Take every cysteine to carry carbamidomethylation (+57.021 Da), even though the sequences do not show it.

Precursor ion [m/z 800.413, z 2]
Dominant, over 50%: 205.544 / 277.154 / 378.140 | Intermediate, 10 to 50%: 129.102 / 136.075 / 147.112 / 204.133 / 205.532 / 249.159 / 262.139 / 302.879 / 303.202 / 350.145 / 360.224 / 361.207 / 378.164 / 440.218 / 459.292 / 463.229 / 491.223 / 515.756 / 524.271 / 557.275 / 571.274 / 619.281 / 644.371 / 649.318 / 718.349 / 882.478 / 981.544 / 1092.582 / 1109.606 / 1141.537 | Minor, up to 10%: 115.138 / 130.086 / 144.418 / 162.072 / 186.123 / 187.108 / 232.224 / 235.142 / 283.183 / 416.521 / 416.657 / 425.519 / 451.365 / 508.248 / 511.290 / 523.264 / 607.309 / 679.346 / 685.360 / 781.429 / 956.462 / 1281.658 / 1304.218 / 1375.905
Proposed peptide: [-17.0265]-QEHIQVTHGQVGVGK (prob. 99%)
Chemical formula: C69H110N22O22 | Monoisotopic mass: 1598.8165 Da | Share of listed intensity explained: 52% | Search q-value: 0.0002 | Protein: Titin (Ttn, A2ASS6) | Order not fixed by the main ion series: Q1-H3, G9-Q10
Identified fragments: y1-H2O 129.10, y1-NH3 130.09, y1 147.11, y2-H2O 186.12, y2-NH3 187.11, y2 204.13, y3 303.20, a3 350.15, y4 360.22, b3 378.14, y5 459.29, a4 463.23, b4 491.22, int EHIQ 508.25, b10^2 571.27, b5 619.28, y7 644.37, b12^2 649.32, b6 718.35, y8 781.43, y9 882.48, b8 956.46, y10 981.54, y11-NH3 1092.58, y11 1109.61, b10 1141.54

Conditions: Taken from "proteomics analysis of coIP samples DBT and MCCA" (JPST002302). organism=Mus musculus. Experimental condition: genotype: wild type; treatment: anti-MCCA antibody pull-down. The digesting enzyme was trypsin. Instrument and fragmentation method: Q Exactive, HCD.